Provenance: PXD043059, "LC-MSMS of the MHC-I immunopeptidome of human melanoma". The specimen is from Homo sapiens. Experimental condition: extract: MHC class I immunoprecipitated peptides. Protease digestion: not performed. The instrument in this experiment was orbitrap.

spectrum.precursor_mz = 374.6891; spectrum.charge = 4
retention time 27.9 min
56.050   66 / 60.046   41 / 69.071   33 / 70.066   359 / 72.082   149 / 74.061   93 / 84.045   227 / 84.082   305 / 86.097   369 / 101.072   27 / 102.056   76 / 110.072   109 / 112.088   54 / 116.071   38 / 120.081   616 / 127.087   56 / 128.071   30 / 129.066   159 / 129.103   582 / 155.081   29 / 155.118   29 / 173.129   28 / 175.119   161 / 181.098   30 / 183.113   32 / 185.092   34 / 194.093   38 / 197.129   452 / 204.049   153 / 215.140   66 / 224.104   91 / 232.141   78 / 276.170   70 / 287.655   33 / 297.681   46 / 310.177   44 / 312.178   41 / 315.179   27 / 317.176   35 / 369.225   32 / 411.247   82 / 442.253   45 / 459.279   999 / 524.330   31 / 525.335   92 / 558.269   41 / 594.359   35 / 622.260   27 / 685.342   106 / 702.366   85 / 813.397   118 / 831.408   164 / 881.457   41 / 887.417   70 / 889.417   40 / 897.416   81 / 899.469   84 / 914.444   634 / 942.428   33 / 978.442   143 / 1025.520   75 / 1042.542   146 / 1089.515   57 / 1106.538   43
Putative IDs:
  EIFKM(ox)EQDARGR 0.99
Elemental formula: C62H102N20O21S; Intensity explained: 55%; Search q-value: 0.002; Species: Homo sapiens; Neutral mass: 1494.727 Da
Fragment annotation: 175.12: y1, 232.14: y2, 459.28: y4, 287.66: y5++, 702.37: y6, 831.41: y7, 978.44: y8, 1106.54: y9, 442.25: y4-NH3, 685.34: y6-NH3, 813.40: y7-H2O, 914.44: y8-CH4SO, 1042.54: y9-CH4SO, 1089.52: y9-NH3, 102.06: a1, 215.14: a2, 84.05: imm E-H2O, 84.08: imm K-NH3, 86.10: imm L/I, 101.07: imm Q, 112.09: imm R-NH3, 120.08: imm F